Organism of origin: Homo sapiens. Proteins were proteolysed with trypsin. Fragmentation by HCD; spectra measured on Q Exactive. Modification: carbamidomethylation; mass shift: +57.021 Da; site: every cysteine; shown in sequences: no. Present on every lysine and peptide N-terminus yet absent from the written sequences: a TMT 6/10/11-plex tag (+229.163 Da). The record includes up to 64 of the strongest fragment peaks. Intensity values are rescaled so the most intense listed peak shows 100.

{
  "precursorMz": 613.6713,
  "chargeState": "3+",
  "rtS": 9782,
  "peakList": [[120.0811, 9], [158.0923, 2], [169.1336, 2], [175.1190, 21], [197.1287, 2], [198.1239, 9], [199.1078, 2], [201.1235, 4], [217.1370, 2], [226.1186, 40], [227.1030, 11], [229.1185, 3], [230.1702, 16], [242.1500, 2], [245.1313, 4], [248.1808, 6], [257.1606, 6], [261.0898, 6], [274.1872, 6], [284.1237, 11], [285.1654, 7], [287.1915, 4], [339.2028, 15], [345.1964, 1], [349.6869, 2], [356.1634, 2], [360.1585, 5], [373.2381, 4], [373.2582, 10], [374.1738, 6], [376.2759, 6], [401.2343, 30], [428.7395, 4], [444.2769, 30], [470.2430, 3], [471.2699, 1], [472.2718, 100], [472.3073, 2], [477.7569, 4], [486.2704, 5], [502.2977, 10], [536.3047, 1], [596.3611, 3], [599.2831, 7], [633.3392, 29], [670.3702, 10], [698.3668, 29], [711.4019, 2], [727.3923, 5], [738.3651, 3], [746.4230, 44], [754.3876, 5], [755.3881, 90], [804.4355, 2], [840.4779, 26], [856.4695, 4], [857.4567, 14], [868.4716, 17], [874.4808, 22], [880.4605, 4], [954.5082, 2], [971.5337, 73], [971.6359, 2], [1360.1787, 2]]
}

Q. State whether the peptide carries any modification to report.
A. No modifications to list.

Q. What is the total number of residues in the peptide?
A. 15 amino acid residues.

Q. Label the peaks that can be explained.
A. y1-NH3+ = 158.0923, y1+ = 175.1190, internal PQ-CO = 198.1239, internal PE-CO = 199.1078, internal EV-CO = 201.1235, internal LM-CO = 217.1370, internal PQ = 226.1186, internal PE = 227.1030, internal EV = 229.1185, tag ion = 230.1702, internal QL = 242.1500, internal LM = 245.1313, y2-NH3+ = 257.1606, internal ME = 261.0898, y2+ = 274.1872, internal PEG = 284.1237, b1+ = 287.1915, internal LPQ = 339.2028, internal LME-H2O = 356.1634, internal MEV = 360.1585, a2+ = 373.2381, y3+ = 373.2582, internal LME = 374.1738, b2+ = 401.2343, y7-H2O++ = 428.7395, a3+ = 444.2769, internal PQLM = 470.2430, b3+ = 472.2718, y8-NH3++ = 477.7569, y8++ = 486.2704, y4+ = 502.2977, internal PQLME = 599.2831, y5+ = 633.3392, a5+ = 670.3702, b5+ = 698.3668, a6+ = 727.3923, b6-NH3+ = 738.3651, y6+ = 746.4230, b6+ = 755.3881, a7+ = 840.4779, y7-H2O+ = 856.4695, y7-NH3+ = 857.4567, b7+ = 868.4716, y7+ = 874.4808, y8-NH3+ = 954.5082, y8+ = 971.5337

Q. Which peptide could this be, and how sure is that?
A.
* GNAPEGLPQLMEVVR | firm, 99%

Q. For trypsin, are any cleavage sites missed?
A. No missed cleavages.